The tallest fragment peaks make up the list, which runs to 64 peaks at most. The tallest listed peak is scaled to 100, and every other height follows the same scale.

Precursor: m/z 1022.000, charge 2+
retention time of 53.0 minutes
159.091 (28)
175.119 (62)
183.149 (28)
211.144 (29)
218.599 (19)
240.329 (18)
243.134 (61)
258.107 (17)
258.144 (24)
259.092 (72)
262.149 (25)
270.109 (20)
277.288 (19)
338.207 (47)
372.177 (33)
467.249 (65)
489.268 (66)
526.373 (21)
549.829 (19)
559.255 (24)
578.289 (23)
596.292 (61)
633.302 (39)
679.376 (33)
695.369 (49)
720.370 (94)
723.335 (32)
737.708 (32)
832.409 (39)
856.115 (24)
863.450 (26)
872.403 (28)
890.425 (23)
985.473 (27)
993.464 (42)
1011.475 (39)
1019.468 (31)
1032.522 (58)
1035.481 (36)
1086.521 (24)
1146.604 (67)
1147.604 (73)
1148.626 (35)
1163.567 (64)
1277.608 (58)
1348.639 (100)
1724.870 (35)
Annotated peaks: y2-NH3+ 258.144 | b3+ 338.207 | internal IEE 372.177 | b4+ 467.249 | y4+ 489.268 | b5-H2O+ 578.289 | b5+ 596.292 | b6+ 695.369 | y7+ 832.409 | b9-H2O+ 993.464 | b9+ 1011.475 | y9+ 1032.522 | y10+ 1163.567 | y11+ 1277.608 | y12+ 1348.639
Best candidate: [Gln->pyro-Glu]-QLIEEVANMTVDEVDVQK (prob. 0.99)
Modified residues: cyclisation to pyroglutamate on the N-terminus; Molecular formula: C87H143N21O33S; Precursor neutral mass: 2041.985 Da; Order taken from the database: Q1-I3, T10-V11, D12-V14, D15-K18

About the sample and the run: Source species: Nicotiana benthamiana. Experimental condition: material: leaf; treatment: biotin labelling; time: 2 h; extract: streptavidin enrichment of biotinylated proteins. Protease: trypsin. The spectra come from Q Exactive, and fragmentation was by HCD.